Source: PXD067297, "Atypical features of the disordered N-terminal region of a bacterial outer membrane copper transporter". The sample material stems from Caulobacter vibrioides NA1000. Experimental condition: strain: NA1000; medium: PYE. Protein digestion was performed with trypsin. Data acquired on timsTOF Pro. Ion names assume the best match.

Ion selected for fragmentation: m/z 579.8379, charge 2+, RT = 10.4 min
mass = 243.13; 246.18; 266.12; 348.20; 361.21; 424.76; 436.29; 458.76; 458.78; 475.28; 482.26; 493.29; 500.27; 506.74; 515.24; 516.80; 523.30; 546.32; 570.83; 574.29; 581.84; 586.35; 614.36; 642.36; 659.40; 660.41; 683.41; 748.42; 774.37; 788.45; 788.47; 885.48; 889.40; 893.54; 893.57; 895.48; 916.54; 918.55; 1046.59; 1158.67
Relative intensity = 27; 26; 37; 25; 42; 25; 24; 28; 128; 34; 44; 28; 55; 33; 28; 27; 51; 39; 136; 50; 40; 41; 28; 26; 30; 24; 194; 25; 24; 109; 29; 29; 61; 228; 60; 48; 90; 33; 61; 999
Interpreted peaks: 475.28 [y4] | 546.32 [y5] | 659.40 [y6] | 788.45 [y7] | 916.54 [y8] | 458.78 [y8²⁺] | 523.30 [y9²⁺] | 243.13 [b2] | 500.27 [b4] | 482.26 [b4-H2O] | 570.83 [parent-H2O²⁺] | 1158.67 [parent]
Top candidate: LEKELAEAKK, 99%
Error: -3.7 ppm | Matched intensity: 57% | Cleavages seen: 6 of 9 | From protein: Alanine--tRNA ligase (alaS, Q9A5C1) | Position in protein: 749-758 | Protein's organism: Caulobacter vibrioides | Neutral mass: 1157.661 Da